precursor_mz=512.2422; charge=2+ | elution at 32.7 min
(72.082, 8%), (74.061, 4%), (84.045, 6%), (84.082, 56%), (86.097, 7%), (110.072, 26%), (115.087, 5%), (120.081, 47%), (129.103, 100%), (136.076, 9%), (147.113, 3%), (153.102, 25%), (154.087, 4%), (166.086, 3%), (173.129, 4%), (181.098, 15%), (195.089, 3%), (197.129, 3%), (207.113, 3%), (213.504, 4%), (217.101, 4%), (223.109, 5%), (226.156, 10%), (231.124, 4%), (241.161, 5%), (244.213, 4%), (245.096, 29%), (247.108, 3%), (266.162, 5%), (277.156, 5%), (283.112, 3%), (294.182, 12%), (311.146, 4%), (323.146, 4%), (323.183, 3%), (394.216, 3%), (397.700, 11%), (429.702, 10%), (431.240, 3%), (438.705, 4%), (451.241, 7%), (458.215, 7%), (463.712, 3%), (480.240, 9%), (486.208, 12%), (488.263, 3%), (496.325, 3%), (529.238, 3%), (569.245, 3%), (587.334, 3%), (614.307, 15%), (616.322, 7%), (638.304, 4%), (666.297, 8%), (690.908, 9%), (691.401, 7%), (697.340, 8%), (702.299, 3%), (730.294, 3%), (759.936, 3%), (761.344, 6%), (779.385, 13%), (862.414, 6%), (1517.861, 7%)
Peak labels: 166.086 y1; 294.182 y2; 431.240 y3; 488.263 y4; 616.322 y6; 779.385 y7; 463.712 y8^2+; 245.096 b2; 730.294 b7; 429.702 b8^2+; 277.156 y2-NH3; 181.098 b2-CH4SO; 529.238 b6-CH4SO; 666.297 b7-CH4SO; 217.101 a2; 480.240 prec-CH4SO^2+; 323.146 internal-GAGH; 323.183 internal-GHK; 84.082 Imm-K-NH3; 110.072 Imm-H; 120.081 Imm-F; 136.076 Imm-Y
Proposed peptide: PM[Oxidation]YGAGHKF (99%)
Elemental formula: C47H66N12O12S | Monoisotopic mass: 1022.4644 Da | Precursor error: +5.3 ppm | Backbone bonds with an ion: 7 of 8 | Species: Homo sapiens | Neutral mass: 1022.470 Da | Residues the ladder does not order: G4-A5

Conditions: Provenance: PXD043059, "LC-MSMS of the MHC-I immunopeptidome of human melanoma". The sample analysed here came from Homo sapiens. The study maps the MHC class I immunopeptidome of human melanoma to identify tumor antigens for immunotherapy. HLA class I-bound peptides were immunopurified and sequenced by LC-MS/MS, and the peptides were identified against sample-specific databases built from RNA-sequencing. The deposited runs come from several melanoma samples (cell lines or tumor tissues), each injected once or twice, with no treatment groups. Recorded for this sample: extract: MHC class I immunoprecipitated peptides. The analysis was done without digesting the sample with a protease. The spectra were recorded on orbitrap.